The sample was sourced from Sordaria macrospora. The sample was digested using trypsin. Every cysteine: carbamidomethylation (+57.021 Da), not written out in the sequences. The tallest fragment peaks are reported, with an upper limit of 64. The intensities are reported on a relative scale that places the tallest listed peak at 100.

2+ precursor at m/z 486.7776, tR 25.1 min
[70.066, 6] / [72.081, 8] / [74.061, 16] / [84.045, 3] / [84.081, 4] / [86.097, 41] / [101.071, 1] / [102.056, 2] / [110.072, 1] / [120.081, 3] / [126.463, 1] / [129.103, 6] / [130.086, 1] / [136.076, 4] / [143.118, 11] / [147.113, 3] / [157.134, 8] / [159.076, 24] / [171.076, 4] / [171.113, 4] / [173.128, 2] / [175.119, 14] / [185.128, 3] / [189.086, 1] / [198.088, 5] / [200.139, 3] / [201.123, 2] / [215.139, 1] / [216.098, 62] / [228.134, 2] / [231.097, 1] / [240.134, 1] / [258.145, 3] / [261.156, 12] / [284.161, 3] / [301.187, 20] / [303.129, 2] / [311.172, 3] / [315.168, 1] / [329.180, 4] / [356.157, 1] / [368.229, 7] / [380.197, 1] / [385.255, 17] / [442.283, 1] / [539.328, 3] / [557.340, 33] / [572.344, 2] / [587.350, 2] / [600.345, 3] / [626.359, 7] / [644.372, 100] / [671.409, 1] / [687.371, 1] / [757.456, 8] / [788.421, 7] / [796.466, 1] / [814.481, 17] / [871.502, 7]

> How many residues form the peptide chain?
The peptide has 10 residues.

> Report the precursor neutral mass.
The neutral mass is 971.541 Da, from (m/z − 1.00728) × 2.

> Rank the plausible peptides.
TGGLSATPLR, probability 0.99

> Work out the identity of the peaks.
70.066: imm. P, 74.061: a1, 86.097: imm. L/I, 143.118: int. GL-CO, 159.076: b2, 171.113: int. GL, 173.128: int. LS-CO, 175.119: y1, 198.088: b3-H2O, 201.123: int. LS, 216.098: b3, 228.134: int. GGL, 240.134: int. GLS-H2O, 258.145: int. GLS, 301.187: a4, 311.172: b4-H2O, 315.168: int. GGLS, 329.180: b4, 368.229: y3-NH3, 385.255: y3, 539.328: y5-H2O, 557.340: y5, 626.359: y6-H2O, 644.372: y6, 757.456: y7, 796.466: y8-H2O, 814.481: y8, 871.502: y9

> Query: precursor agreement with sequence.
Error in ppm: +0.7 (calculated m/z 486.7773).

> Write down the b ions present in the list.
b2, b3 and b4.

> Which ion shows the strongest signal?
m/z 644.372 is identified as y6, representing the last 6 residues (SATPLR), charge 1+.